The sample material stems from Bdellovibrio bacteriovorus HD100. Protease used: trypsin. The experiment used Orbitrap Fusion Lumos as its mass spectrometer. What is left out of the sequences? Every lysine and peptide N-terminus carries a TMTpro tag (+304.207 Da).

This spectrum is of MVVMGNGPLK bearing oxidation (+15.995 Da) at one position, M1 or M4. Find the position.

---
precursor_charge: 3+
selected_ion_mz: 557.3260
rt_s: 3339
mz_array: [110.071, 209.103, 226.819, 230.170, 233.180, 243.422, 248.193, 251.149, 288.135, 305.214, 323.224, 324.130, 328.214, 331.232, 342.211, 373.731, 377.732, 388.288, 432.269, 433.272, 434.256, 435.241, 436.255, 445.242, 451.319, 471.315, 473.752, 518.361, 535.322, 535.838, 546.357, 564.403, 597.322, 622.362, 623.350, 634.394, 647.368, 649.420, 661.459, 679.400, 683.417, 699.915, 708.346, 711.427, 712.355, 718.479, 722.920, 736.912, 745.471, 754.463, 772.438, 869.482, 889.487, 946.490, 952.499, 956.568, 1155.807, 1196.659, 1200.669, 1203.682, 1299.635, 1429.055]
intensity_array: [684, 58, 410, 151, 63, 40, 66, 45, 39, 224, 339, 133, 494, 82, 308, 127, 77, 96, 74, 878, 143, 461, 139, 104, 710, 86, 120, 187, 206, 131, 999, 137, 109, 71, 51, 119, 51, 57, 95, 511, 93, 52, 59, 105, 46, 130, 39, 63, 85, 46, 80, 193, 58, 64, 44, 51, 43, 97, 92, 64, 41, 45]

Assigned site M4: MVVM[Oxidation]GNGPLK. b1 at 436.255, b2 at 535.322 and b3 at 634.394: consistent with M4, not with M1.

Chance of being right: 99%
Annotation: 451.319 is y1, 305.214 is intact tag, 535.322 is b2, 436.255 is b1, 564.403 is y2, 718.479 is y4, 634.394 is b3, 661.459 is y3, 331.232 is y3^2+, 952.499 is b6